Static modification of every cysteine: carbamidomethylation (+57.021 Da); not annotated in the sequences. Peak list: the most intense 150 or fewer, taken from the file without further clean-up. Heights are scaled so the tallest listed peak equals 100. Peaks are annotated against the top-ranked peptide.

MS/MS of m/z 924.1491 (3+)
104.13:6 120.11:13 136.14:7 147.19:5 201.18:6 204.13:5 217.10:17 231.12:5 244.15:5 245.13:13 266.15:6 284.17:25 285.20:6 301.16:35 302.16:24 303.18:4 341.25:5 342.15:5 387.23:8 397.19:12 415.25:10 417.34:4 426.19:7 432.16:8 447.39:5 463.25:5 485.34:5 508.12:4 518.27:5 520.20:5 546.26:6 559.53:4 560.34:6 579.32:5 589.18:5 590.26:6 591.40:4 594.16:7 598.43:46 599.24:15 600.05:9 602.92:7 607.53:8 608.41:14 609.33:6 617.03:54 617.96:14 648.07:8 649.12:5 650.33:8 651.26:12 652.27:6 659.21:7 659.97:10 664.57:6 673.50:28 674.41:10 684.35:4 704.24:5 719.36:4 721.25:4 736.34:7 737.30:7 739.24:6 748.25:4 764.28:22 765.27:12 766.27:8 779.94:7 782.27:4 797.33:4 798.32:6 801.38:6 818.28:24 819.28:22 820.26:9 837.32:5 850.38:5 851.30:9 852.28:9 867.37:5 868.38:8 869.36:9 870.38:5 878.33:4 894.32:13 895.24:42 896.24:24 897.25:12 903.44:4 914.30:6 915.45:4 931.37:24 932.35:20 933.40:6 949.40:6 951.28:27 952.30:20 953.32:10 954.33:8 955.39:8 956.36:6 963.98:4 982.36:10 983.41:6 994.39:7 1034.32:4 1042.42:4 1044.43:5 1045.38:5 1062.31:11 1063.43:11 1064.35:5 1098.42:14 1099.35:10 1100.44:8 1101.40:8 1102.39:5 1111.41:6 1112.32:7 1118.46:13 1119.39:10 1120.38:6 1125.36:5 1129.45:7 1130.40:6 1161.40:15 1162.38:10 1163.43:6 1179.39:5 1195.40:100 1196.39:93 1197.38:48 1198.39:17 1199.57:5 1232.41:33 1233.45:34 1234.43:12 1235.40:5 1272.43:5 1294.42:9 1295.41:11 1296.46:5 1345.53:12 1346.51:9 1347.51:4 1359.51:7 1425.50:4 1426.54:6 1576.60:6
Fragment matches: 120.11: imm. F | 301.16: y(3) | 397.19: b(4)-H2O | 415.25: b(4) | 432.16: y(4) | 598.43: y(11)^2+ | 617.03: b(11)^2+ | 648.07: y(12)^2+ | 673.50: b(12)^2+ | 797.33: y(7) | 850.38: b(8)-H2O | 868.38: b(8) | 894.32: y(8) | 951.28: y(9) | 952.30: y(9) 13C | 955.39: b(9) | 956.36: b(9) 13C | 1098.42: y(10) | 1099.35: y(10) 13C | 1101.40: b(10)-NH3 | 1102.39: b(10)-NH3 13C | 1118.46: b(10) | 1119.39: b(10) 13C | 1195.40: y(11) | 1196.39: y(11) 13C | 1232.41: b(11) | 1294.42: y(12) | 1345.53: b(12) | 1346.51: b(12) 13C | 1425.50: y(13)
Best hit: LSTLPDKLSYNIMVPFGPFAFMPGK [0.99]
PTMs: none; Calculated monoisotopic mass: 2769.4274 Da; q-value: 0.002; Protein match: Unconventional prefoldin RPB5 interactor 1 (URI1, O94763); Protein positions: 65-89; Taxon: Homo sapiens; Observed mass: 2769.425 Da; Order not shown by the fragments: L1-L4, P5-L8, F19-F21, P23-K25

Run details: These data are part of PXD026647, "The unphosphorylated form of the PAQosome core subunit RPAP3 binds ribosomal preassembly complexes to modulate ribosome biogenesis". The sample was sourced from Homo sapiens. Recorded for this sample: strain: HEK293T; material: cells; extract: anti-FLAG affinity purification. Proteins were subjected to digestion with trypsin. Measurements were performed with Orbitrap Fusion as the instrument. Expect fragment mass errors of up to 0.5 m/z.